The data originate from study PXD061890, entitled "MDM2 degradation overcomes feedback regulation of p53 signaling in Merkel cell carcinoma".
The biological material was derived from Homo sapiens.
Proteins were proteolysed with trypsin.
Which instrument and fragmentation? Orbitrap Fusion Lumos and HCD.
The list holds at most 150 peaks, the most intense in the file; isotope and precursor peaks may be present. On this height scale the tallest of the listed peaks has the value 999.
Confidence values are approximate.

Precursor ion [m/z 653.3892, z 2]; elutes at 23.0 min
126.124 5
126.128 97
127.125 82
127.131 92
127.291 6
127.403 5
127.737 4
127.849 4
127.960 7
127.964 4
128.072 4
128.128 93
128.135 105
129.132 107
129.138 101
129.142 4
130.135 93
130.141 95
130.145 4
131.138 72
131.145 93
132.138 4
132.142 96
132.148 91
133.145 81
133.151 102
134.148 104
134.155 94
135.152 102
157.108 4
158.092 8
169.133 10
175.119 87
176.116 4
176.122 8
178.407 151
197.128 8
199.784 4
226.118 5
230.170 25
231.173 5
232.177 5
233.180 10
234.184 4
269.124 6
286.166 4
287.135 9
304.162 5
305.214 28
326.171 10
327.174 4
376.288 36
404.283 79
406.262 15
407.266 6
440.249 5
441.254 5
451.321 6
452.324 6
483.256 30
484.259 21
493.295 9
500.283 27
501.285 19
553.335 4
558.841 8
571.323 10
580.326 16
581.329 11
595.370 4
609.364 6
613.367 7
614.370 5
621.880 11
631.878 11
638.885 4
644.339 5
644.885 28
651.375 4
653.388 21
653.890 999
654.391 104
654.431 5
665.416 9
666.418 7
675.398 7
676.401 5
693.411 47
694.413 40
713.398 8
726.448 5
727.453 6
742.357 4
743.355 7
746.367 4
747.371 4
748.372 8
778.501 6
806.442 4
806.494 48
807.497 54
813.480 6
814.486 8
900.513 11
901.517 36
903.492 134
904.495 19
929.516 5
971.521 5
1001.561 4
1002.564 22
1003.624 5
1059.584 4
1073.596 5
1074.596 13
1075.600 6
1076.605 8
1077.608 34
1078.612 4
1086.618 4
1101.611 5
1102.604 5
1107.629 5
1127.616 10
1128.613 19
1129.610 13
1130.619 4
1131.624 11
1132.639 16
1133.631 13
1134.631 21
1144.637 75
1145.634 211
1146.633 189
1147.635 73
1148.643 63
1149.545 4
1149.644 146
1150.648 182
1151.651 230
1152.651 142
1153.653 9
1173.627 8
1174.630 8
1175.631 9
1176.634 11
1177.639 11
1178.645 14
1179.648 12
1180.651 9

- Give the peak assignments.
  126.124 [reporter]; 126.128 [reporter]; 127.125 [reporter]; 127.131 [reporter]; 128.128 [reporter]; 128.135 [reporter]; 129.132 [reporter]; 129.138 [reporter]; 129.142 [reporter]; 130.135 [reporter]; 130.141 [reporter]; 130.145 [reporter]; 131.138 [reporter]; 131.145 [reporter]; 132.138 [reporter]; 132.142 [reporter]; 132.148 [reporter]; 133.145 [reporter]; 133.151 [reporter]; 134.148 [reporter]; 134.155 [reporter]; 135.152 [reporter]; 157.108 [y1-H2O]; 158.092 [y1-NH3]; 175.119 [y1]; 176.122 [y1 isotope]; 287.135 [y2-NH3]; 304.162 [y2]; 305.214 [intact tag]; 406.262 [b1]; 407.266 [b1 isotope]; 483.256 [y4-NH3]; 493.295 [b2]; 500.283 [y4]; 501.285 [y4 isotope]; 580.326 [b3]; 581.329 [b3 isotope]; 613.367 [y5]; 614.370 [y5 isotope]; 653.388 [precursor++]; 665.416 [a4]; 666.418 [a4 isotope]; 675.398 [b4-H2O]; 676.401 [b4-H2O isotope]; 693.411 [b4]; 694.413 [b4 isotope]; 726.448 [y6]; 778.501 [a5]; 806.494 [b5]; 813.480 [y7]; 900.513 [y8]

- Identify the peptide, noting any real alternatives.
  (+304.21)-TSSIIPVER
Probability: 0.99

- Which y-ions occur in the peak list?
  y1, y2, y4, y5, y6, y7 and y8.